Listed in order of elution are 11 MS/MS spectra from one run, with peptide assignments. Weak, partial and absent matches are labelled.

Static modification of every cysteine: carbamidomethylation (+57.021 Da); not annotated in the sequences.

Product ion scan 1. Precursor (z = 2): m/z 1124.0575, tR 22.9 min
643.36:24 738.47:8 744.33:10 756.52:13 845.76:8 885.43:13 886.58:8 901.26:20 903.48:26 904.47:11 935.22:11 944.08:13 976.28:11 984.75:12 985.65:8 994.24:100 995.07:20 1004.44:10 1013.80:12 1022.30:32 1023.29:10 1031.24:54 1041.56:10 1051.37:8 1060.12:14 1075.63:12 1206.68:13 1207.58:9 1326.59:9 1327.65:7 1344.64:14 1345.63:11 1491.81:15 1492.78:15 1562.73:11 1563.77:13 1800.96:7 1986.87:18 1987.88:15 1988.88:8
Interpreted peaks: 903.48 -> y8+, 1004.44 -> y9+, 1206.68 -> y11+, 1491.81 -> y14+, 1562.73 -> y15+, 944.08 -> y18++, 1031.24 -> y20++, 756.52 -> b8+, 1041.56 -> b11+, 1344.64 -> b14+, 1986.87 -> b20+, 994.24 -> b20++, 885.43 -> y8-H2O+, 935.22 -> y18-H2O++, 1022.30 -> y20-H2O++, 738.47 -> b8-H2O+, 1326.59 -> b14-H2O+, 886.58 -> y8-H2O+ iso1, 904.47 -> y8+ iso1, 1207.58 -> y11+ iso1, 1345.63 -> b14+ iso1, 1492.78 -> y14+ iso1, 1987.88 -> b20+ iso1
Peptide call: ADSSPVKAGVETTTPSKQSN[+0.9840]NK 60%; or ADSSPVKAGVETTTPSKQSNN[+0.9840]K 15%; or ADSSPVKAGVETTTPSKQ[+0.9840]SNNK 10%; or something else 15%

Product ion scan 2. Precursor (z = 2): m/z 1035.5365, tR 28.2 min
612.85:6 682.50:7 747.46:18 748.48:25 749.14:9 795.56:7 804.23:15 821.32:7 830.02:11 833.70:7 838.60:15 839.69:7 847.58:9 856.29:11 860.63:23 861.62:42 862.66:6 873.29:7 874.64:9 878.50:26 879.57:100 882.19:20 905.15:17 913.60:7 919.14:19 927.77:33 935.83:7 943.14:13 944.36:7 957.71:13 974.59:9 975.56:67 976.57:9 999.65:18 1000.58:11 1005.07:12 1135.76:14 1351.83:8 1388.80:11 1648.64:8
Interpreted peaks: 1388.80 -> y12+, 874.64 -> y15++, 943.14 -> y16++, 682.50 -> b6+, 838.60 -> b7+, 935.83 -> b8+, 804.23 -> b14++, 847.58 -> b15++, 927.77 -> b16++, 1135.76 -> b10+ or y10+, 839.69 -> b7+ iso1
Peptide call: KGHVLFRPTVSQQQSCPT 99%
Modified residues: only the fixed ones
Matched intensity: 21%
Bond coverage: 8 of 17
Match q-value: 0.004
Stretches of unproven order: K1-G2, V4-F6, T9-Q14, P17-T18

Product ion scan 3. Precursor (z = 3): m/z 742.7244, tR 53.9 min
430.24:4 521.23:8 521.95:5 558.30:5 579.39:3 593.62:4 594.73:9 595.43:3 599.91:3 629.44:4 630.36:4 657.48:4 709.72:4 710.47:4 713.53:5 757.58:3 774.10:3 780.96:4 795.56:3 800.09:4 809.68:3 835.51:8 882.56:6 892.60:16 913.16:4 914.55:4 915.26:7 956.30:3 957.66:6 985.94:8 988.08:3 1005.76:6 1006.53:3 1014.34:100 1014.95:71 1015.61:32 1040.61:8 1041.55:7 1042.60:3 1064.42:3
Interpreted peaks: 521.23 -> y9++, 594.73 -> y10++, 800.09 -> y14++, 957.66 -> y17++, 1014.34 -> y19++, 1040.61 -> b20++, 835.51 -> y15++ or b9-H2O+, 892.60 -> b10-H2O+ or y16++
Peptide call: VVGGEDAKPGQFPWQVVLN[+0.9840]GK 75%; or VVGGEDAKPGQFPWQ[+0.9840]VVLNGK 10%; or VVGGEDAKPGQ[+0.9840]FPWQVVLNGK 5%

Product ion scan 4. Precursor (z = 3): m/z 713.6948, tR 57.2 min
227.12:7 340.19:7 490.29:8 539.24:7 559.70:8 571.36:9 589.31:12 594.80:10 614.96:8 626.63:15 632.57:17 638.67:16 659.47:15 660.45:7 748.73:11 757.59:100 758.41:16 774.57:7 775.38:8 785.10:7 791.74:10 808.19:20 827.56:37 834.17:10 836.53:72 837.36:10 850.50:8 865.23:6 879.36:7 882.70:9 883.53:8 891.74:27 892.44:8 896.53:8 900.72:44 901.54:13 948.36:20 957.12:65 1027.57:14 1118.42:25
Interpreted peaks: none made
Peptide call: none found

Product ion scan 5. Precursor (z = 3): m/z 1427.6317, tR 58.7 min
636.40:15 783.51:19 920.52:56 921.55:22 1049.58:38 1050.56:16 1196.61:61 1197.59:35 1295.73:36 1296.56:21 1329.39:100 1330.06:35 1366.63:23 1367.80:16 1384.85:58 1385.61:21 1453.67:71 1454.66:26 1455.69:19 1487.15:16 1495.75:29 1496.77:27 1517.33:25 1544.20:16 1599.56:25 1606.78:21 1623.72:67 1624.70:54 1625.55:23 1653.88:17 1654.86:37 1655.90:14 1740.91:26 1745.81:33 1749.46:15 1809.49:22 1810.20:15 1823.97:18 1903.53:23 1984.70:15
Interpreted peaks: 636.40 -> y5+, 783.51 -> y6+, 920.52 -> y7+, 1049.58 -> y8+, 1196.61 -> y9+, 1295.73 -> y10+, 1366.63 -> y11+, 1453.67 -> y12+, 1653.88 -> y14+, 1740.91 -> y15+, 1329.39 -> y23++, 1599.56 -> y27++, 1809.49 -> y30++, 1495.75 -> b11+, 1623.72 -> b12+, 1749.46 -> b29++, 1606.78 -> b12-NH3+, 921.55 -> y7+ iso1, 1050.56 -> y8+ iso1, 1197.59 -> y9+ iso1, 1296.56 -> y10+ iso1, 1367.80 -> y11+ iso1, 1454.66 -> y12+ iso1, 1496.77 -> b11+ iso1, 1624.70 -> b12+ iso1
Peptide call: GKQYWEYQFQHQPSQEECEGSSLSAVFEHFAMMQR picked at isotope +1 80%; or something else 20%

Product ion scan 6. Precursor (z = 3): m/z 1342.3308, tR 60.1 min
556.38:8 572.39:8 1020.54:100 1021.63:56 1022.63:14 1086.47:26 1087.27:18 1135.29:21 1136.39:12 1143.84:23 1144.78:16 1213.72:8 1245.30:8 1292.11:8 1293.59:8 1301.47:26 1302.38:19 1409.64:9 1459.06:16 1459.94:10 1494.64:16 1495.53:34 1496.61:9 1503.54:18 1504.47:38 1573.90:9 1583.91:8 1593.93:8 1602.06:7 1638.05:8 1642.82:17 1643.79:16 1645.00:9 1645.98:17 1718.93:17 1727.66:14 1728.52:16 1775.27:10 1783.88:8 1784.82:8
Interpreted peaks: 572.39 -> y4+, 1020.54 -> y8+, 1642.82 -> y14+, 1086.47 -> y18++, 1143.84 -> y19++, 1301.47 -> y22++, 1409.64 -> y24++, 1459.06 -> y25++, 1602.06 -> y28++, 1503.54 -> b27++, 1727.66 -> b31++, 1292.11 -> y22-H2O++, 556.38 -> b5-NH3+, 1494.64 -> b27-H2O++ or b27-NH3++, 1021.63 -> y8+ iso1, 1643.79 -> y14+ iso1
Peptide call: QLFALYSGNDVTDISDDRFPKPPEIAN[+0.9840]GYVEHLFR 90%
Modified residues: deamidation on N27
Matched intensity: 53%
Bond coverage: 9 of 34
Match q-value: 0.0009
Stretches of unproven order: Q1-S7, G8-D10, T12-D13, I14-D16, R18-K21, P22-N27, G28-E31, H32-R35

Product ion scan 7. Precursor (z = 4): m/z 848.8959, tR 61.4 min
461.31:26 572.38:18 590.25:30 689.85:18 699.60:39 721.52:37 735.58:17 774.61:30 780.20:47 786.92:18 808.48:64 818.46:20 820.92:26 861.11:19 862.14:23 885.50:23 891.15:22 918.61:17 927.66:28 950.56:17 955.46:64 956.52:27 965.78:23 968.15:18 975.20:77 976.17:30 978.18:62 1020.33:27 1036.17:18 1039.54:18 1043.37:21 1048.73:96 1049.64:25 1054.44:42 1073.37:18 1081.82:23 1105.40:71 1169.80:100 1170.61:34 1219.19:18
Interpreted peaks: 461.31 -> y4+, 590.25 -> y5+, 721.52 -> y6+, 808.48 -> y7+, 955.46 -> y8+, 1054.44 -> y9+, 786.92 -> b14++, 975.20 -> b17++, 1048.73 -> b18++, 699.60 -> b18+++, 1105.40 -> b19++, 1169.80 -> b20++, 780.20 -> b20+++, 1219.19 -> b21++, 978.18 -> b25+++, 1073.37 -> b28+++, 572.38 -> y5-H2O+, 956.52 -> y8+ iso1
Peptide call: GRFPLYNLGFGHNVDFNFLEVM[+15.9949]SMEN[+0.9840]NGR picked at isotope +1 30%; or GRFPLYNLGFGHNVDFN[+0.9840]FLEVM[+15.9949]SMENN[+0.9840]GR 20%; or GRFPLYNLGFGHN[+0.9840]VDFNFLEVM[+15.9949]SMENN[+0.9840]GR 15%; or GRFPLYN[+0.9840]LGFGHNVDFNFLEVM[+15.9949]SMENN[+0.9840]GR 10%; or something else 25%

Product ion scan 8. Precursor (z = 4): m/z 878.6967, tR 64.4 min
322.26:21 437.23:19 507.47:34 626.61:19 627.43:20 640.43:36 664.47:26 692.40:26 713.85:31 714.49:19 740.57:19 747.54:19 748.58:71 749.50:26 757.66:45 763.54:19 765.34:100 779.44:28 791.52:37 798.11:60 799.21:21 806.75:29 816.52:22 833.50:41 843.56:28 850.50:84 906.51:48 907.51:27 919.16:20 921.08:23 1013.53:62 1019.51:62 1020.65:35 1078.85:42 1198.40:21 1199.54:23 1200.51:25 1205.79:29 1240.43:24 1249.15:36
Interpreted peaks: 779.44 -> y7+, 692.40 -> y12++, 919.16 -> y25+++, 322.26 -> b6++, 791.52 -> b14++
Peptide call: NLSEAQLRKLISEVDSDGDGEISFQEFLTAAK picked at isotope +1 55%; or something else 45%

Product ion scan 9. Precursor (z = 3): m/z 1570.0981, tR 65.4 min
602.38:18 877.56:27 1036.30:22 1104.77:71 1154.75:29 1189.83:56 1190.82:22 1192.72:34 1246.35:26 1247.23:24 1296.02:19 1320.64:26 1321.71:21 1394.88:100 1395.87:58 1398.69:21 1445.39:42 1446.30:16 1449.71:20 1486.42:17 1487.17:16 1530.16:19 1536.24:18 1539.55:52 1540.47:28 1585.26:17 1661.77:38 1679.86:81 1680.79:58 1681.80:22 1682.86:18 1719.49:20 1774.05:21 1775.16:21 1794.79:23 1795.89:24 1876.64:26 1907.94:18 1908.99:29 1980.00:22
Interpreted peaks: 1036.30 -> y9+, 1539.55 -> y14+, 1189.83 -> y33+++, 1585.26 -> b29++, 1320.64 -> y12-H2O+, 1321.71 -> y12-H2O+ iso1, 1540.47 -> y14+ iso1
Peptide call: M[+15.9949]PGNIDTRLQSILNIGNFPRTTDPSQSAQNSSNTVANGFLMER 25%; or DTQELN[+0.9840]SALHQTDLIDIYRTLHPKSTEYTFFSAPHHTYSK picked at isotope +2 10%; or something else 65%

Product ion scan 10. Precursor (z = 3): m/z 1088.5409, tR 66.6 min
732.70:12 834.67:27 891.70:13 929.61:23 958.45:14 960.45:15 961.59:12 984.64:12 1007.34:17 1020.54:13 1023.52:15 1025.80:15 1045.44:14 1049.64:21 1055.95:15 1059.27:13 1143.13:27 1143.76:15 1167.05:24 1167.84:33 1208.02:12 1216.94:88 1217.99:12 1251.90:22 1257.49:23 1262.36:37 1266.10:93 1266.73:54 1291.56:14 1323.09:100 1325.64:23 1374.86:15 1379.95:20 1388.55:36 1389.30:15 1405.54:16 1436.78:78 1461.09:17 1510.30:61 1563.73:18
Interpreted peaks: 929.61 -> y9+, 1325.64 -> y13+, 834.67 -> y15++, 1049.64 -> y19++, 1143.76 -> y21++, 1266.73 -> y23++, 1323.09 -> y24++, 1379.95 -> y25++, 1436.78 -> y26++, 958.45 -> y26+++, 1510.30 -> y27++, 1216.94 -> b21++, 732.70 -> y14-H2O++ or b6+
Peptide call: DQ[+0.9840]FNLIVFSTEATQ[+0.9840]WRPSLVPASAENVNK 60%; or DQFN[+0.9840]LIVFSTEATQ[+0.9840]WRPSLVPASAENVNK 10%; or DQFN[+0.9840]LIVFSTEATQWRPSLVPASAENVNK picked at isotope +1 10%; or something else 20%

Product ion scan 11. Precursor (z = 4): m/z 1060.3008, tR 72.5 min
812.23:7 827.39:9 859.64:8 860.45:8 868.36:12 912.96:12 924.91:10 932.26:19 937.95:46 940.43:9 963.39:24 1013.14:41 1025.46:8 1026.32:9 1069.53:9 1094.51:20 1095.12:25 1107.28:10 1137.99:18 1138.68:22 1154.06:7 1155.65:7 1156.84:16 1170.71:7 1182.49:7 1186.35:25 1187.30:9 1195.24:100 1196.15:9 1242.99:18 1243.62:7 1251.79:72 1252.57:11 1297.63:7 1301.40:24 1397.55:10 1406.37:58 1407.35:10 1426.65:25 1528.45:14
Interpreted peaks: 1155.65 -> y9+, 912.96 -> y15++, 1013.14 -> y17++, 1094.51 -> y18++, 1195.24 -> y20++, 1251.79 -> y21++, 1301.40 -> y22++, 1406.37 -> y24++, 937.95 -> y24+++, 1528.45 -> y26++, 827.39 -> b7+, 940.43 -> b8+, 1069.53 -> b9+, 1182.49 -> b10+, 1297.63 -> b11+, 1426.65 -> b12+, 924.91 -> b16++, 1025.46 -> b18++, 1107.28 -> b19++, 1156.84 -> b20++, 1186.35 -> y20-H2O++, 1137.99 -> y19++ or y29+++
Peptide call: YNHDIALLELDEPLVLNSYVTPICIADKEYTNIFLK picked at isotope +1 90%
Modified residues: only the fixed ones
Matched intensity: 71%
Bond coverage: 14 of 35
Stretches of unproven order: Y1-L7, P13-L14, N17-S18, P22-D27, K28-K36

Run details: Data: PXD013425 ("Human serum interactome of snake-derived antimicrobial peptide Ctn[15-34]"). The specimen is from Homo sapiens. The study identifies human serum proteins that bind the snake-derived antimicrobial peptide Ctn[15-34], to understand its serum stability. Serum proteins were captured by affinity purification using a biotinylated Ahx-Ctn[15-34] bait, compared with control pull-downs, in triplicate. Protease: trypsin. How were the spectra acquired? On LTQ Orbitrap Velos, using CID. Fragment m/z values are accurate only to about 0.5.